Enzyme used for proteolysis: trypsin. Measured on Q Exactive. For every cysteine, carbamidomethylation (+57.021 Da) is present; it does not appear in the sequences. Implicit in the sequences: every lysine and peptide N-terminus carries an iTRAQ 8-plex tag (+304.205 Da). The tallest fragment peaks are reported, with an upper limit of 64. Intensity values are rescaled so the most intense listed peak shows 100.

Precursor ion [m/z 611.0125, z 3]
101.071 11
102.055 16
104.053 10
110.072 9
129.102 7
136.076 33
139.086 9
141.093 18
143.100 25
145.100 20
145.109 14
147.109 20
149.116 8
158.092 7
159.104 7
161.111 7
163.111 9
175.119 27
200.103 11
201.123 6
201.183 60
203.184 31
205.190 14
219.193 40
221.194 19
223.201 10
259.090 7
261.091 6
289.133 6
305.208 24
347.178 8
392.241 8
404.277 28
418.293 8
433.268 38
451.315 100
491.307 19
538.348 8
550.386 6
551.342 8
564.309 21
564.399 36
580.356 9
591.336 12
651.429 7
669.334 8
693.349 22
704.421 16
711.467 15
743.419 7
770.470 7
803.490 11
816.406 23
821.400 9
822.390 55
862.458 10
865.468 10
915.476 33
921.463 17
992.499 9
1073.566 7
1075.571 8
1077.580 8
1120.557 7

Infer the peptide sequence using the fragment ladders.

For precursor m/z 611.0125 and charge 3+: neutral mass 1830.016 Da.

We read the y series from the C-terminus, starting from water plus a proton (19.018):
y1 451.315: +432.297 = K(+304.21)
y2 564.399: +113.084 = L/I
y3 711.467: +147.068 = F
What is left from the last y ion to MH+: 1119.56 = a stretch that the mass alone does not identify

b series, N-terminal residue first, counted from a proton (1.007):
b1 433.268: +432.261 = Q with the terminal +304.21
b2 564.309: +131.041 = M
b3 693.349: +129.040 = E
b4 822.390: +129.041 = maybe E
b5 921.463: +99.073 = V
b6 992.499: +71.036 = A
b7 1120.557: +128.058 = Q
Last b ion to MH+ minus water: 692.46 = a stretch that the mass alone does not identify

Together the steps give QME{129.041}VAQFLK, with each open stretch written as its mass. Read L as L or I.

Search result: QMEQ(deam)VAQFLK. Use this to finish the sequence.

Q(deam) accounts for the 129.041 gap (calc. 129.043).
The peptide's calculated mass is 1830.017 Da.

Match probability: 99%
Peak identities: 451.315 y1 | 564.399 y2 | 711.467 y3 | 433.268 b1 | 564.309 b2 | 693.349 b3 | 822.390 b4 | 921.463 b5 | 992.499 b6 | 1120.557 b7 | 101.071 immonium Q | 102.055 immonium E | 104.053 immonium M